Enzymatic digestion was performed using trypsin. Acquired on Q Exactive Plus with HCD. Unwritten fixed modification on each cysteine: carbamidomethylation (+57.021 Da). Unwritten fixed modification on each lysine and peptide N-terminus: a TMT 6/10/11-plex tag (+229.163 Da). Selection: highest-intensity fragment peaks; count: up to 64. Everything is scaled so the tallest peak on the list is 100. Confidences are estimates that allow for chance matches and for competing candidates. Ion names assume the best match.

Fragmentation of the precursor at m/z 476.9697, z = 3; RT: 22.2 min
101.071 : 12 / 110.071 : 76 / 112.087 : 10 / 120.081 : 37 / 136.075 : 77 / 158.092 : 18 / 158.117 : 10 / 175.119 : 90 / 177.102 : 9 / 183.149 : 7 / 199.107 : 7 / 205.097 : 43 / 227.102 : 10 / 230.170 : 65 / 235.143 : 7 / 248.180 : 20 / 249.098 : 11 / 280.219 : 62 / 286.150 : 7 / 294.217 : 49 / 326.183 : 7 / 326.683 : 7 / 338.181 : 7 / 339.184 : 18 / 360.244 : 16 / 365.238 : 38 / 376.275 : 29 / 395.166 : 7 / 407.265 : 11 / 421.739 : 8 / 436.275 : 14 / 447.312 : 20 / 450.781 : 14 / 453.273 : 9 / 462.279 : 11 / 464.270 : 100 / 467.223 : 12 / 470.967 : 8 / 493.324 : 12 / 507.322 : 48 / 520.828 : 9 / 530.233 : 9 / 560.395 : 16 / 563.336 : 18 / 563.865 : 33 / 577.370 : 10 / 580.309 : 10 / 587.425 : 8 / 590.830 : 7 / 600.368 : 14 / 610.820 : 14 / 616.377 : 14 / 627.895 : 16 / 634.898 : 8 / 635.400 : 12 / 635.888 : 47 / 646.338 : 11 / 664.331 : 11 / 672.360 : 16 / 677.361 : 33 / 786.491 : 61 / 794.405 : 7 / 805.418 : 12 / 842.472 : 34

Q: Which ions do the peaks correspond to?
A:
m/z 175.119: y1
m/z 616.377: y5
m/z 842.472: y7
m/z 421.739: y7(2+)
m/z 587.425: b1
m/z 294.217: b1(2+)
m/z 407.265: b3(2+)
m/z 450.781: b4(2+)
m/z 507.322: b5(2+)
m/z 563.865: b6(2+)
m/z 627.895: b7(2+)
m/z 158.092: y1-NH3
m/z 286.150: y2-NH3
m/z 470.967: p-H2O(3+)
m/z 101.071: immonium Q
m/z 112.087: immonium R-NH3
m/z 230.170: whole tag

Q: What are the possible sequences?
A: KPESLIQR 0.98

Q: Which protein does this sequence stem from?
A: Site-specific DNA-methyltransferase (E8L03_10895, A0ABX6NIG6), residues 337 to 344.